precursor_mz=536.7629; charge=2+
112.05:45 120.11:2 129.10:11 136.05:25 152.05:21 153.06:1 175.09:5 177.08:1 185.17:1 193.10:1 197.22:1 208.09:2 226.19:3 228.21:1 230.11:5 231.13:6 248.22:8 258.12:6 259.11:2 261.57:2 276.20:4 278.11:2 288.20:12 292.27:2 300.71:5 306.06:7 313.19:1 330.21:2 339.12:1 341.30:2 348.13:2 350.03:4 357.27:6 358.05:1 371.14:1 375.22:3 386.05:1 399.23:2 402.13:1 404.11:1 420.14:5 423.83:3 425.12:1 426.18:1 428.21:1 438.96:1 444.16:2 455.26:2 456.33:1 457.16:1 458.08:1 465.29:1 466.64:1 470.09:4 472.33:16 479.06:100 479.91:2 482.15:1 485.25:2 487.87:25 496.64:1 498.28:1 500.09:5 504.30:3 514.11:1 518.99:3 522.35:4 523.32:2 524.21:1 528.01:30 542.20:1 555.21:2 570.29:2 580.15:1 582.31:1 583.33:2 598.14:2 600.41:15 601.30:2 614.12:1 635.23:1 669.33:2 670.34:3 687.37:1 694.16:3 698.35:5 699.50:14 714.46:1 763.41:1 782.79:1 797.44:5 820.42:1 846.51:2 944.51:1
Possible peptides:
* QFVKDS[+79.9663]IR: 0.99
PTMs: phosphorylation on S6 | Calculated monoisotopic mass: 1071.5114 Da | Error: -0.2 ppm | Matched intensity: 32% | Protein: Protein transport protein Sec61 subunit gamma (SEC61G, P60059) | Residues: 13-20 | Organism: Homo sapiens
Explained peaks:
m/z 528.01: parent-H2O++
m/z 487.87: parent-H3PO4++
m/z 472.33: y4-H3PO4+
m/z 600.41: y5-H3PO4+ or b5-H2O+
m/z 699.50: y6-H3PO4+
m/z 288.20: y2+
m/z 248.22: a2+
m/z 258.12: b2-H2O+
m/z 175.09: y1+
m/z 797.44: y6+
m/z 698.35: y5+
m/z 276.20: b2+
m/z 375.22: b3+
m/z 423.83: y7-H3PO4++
m/z 455.26: y3+
m/z 570.29: y4+
m/z 846.51: y7-H3PO4+
m/z 399.23: y6++
m/z 687.37: b6-H3PO4+

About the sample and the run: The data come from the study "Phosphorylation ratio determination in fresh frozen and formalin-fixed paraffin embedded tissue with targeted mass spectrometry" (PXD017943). This sample is of Homo sapiens origin. Recorded for this sample: material: fresh frozen brain tissue; clinical group: glioblastoma multiforme. These spectra were measured on Orbitrap Fusion Lumos. Fragments were measured at unit resolution, so match them within 0.5 m/z.